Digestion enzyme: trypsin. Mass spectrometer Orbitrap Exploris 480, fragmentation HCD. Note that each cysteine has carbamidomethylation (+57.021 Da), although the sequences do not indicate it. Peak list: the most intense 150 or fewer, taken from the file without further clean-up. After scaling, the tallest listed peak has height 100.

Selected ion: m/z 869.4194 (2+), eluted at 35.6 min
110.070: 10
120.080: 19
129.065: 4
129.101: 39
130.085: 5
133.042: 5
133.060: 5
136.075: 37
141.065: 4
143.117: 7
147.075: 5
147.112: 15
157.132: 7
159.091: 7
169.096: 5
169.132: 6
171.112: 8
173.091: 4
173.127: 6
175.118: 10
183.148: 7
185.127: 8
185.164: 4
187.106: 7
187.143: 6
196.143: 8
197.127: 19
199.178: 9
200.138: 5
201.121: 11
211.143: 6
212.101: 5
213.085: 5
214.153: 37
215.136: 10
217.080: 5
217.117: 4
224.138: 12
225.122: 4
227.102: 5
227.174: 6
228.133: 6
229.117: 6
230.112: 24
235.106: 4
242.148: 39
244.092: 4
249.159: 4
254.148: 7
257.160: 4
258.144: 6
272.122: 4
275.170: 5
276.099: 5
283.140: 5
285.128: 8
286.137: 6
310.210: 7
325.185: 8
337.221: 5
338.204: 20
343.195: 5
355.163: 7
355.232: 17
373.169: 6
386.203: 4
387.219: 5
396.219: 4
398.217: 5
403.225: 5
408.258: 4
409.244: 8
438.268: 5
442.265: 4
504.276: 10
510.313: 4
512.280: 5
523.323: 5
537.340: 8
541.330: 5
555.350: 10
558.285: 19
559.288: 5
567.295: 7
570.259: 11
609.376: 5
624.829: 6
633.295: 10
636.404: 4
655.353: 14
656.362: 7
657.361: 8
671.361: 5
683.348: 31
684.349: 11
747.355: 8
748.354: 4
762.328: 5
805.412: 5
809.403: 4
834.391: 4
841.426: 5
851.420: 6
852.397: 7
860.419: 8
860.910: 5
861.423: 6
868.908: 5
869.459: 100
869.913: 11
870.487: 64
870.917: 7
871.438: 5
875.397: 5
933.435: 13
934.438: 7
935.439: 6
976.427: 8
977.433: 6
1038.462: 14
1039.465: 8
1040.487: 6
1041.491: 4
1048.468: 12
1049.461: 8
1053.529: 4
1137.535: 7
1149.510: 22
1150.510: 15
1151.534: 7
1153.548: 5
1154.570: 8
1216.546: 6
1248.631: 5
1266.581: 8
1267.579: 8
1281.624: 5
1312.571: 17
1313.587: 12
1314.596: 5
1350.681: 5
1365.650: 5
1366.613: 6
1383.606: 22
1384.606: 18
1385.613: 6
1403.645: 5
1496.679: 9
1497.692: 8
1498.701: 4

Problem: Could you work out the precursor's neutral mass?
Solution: From (m/z − 1.00728) × 2 we get 1736.824 Da.

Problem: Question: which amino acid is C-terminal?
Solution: Residue: lysine (K).

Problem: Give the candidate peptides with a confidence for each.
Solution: QLIAYTDWNETQQK [high]

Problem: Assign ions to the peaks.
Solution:
m/z 129.101: y1-H2O
m/z 130.085: y1-NH3
m/z 136.075: imm. Y
m/z 147.112: y1
m/z 159.091: imm. W
m/z 214.153: a2
m/z 224.138: b2-H2O
m/z 225.122: b2-NH3
m/z 242.148: b2
m/z 257.160: y2-H2O
m/z 258.144: y2-NH3
m/z 275.170: y2
m/z 337.221: b3-H2O
m/z 338.204: b3-NH3
m/z 355.232: b3
m/z 386.203: y3-NH3
m/z 403.225: y3
m/z 408.258: b4-H2O
m/z 409.244: b4-NH3
m/z 504.276: y4
m/z 747.355: y6
m/z 748.354: y6 M+1
m/z 805.412: b7
m/z 860.419: prec-H2O^2+
m/z 860.910: prec-NH3^2+
m/z 933.435: y7
m/z 934.438: y7 M+1
m/z 935.439: y7 M+2
m/z 1048.468: y8
m/z 1149.510: y9
m/z 1150.510: y9 M+1
m/z 1216.546: b10-H2O
m/z 1312.571: y10
m/z 1383.606: y11
m/z 1384.606: y11 M+1
m/z 1385.613: y11 M+2
m/z 1496.679: y12
m/z 1497.692: y12 M+1
m/z 1498.701: y12 M+2

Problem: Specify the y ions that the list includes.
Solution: y1, y2, y3, y4, y6, y7, y8, y9, y10, y11 and y12.

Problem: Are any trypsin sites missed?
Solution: Count: 0.